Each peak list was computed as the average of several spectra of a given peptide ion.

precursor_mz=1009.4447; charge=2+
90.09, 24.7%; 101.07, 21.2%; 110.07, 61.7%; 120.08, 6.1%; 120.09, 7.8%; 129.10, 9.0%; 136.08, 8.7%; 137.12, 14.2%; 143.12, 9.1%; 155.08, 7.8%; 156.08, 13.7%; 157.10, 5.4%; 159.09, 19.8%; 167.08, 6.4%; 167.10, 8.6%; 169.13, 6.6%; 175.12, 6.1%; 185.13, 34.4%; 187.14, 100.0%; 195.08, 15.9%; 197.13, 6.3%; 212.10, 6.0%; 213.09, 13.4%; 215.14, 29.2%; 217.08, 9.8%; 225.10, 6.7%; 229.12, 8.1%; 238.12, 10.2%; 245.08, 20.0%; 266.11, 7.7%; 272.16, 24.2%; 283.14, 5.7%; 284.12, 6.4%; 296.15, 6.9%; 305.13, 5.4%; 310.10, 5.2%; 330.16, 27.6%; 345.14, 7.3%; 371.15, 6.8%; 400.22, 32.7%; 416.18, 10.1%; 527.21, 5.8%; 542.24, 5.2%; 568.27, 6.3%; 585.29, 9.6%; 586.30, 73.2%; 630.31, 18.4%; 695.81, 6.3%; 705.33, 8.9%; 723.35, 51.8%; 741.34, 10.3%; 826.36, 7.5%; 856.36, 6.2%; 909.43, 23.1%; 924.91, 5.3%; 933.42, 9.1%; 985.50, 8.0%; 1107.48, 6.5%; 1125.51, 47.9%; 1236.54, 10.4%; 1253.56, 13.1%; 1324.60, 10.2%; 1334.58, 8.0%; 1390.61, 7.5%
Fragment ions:
m/z 101.07: immonium Q
m/z 110.07: immonium H
m/z 159.09: immonium W
m/z 187.14: a2
m/z 197.13: b2-H2O
m/z 215.14: b2
m/z 330.16: b3
m/z 345.14: int QDT
m/z 416.18: int AQDT
Putative peptide: TLDEM[+57.0215]AQDTWHWQSR[+57.0215]
Confidence: tentative
Could also be: TLDEMAQDTWH[+57.0215]WQSR[+57.0215], doubtful
The site of the modification is ambiguous.

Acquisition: In terms of species, the sample is from Escherichia coli. These are HCD spectra.